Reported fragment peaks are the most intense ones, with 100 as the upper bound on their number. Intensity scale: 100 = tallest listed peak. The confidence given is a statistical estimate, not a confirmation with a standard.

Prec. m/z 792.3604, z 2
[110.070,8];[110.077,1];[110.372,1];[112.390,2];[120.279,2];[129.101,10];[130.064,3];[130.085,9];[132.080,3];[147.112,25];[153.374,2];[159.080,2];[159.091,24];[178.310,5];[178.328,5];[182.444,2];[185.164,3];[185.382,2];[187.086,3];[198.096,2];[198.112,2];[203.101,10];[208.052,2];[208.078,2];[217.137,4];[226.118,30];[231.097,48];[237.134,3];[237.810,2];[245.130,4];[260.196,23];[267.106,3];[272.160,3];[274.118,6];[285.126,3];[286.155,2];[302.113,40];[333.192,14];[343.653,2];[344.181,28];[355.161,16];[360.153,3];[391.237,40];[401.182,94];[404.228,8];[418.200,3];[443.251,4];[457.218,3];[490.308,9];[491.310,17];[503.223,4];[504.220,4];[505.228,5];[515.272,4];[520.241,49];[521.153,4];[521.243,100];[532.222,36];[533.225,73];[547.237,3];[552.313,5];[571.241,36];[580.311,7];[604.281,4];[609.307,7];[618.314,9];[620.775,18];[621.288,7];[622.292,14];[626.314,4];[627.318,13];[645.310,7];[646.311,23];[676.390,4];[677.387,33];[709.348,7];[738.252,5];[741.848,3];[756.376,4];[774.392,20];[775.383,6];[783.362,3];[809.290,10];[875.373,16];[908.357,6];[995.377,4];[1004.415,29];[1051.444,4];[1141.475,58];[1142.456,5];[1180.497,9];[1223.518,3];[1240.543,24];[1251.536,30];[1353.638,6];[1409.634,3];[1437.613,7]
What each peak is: imm H 110.070, y1-H2O 129.101, y1-NH3 130.085, y1 147.112, imm W 159.091, a2 203.101, b2 231.097, y2 333.192, b3 344.181, y3 404.228, b4 443.251, a5 552.313, y8 2+ 571.241, b5 580.311, y9 2+ 620.775, b6 709.348, y11 2+ 741.848, precursor-H2O 2+ 783.362, y6 875.373, y7 1004.415, b8 1051.444, y8 1141.475, b9 1180.497, y9-NH3 1223.518, y9 1240.543, b10 1251.536, y10 1353.638, b11 1437.613
Candidate: TEIVHEC[+125.0477]NEAWK (confidence 0.99)
PTMs: N-ethylmaleimide on C7 | Molecular formula: C69H102N18O23S | Calculated monoisotopic mass: 1582.7086 Da | Precursor error: -1.5 ppm | Explained intensity: 36% | Backbone bonds with an ion: 10 of 11 | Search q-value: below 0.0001 | Precursor neutral mass: 1582.706 Da | Termini: one end was not made by the enzyme | Residues the ladder does not order: C7-N8

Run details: Species listed for the study: Yarrowia lipolytica and Rhodotorula toruloides. Sample conditions: strain: IFO0880; material: cells; method: label-free data-dependent acquisition, Orbitrap Fusion Lumos. The digest was prepared with trypsin. Fragmentation was done with HCD.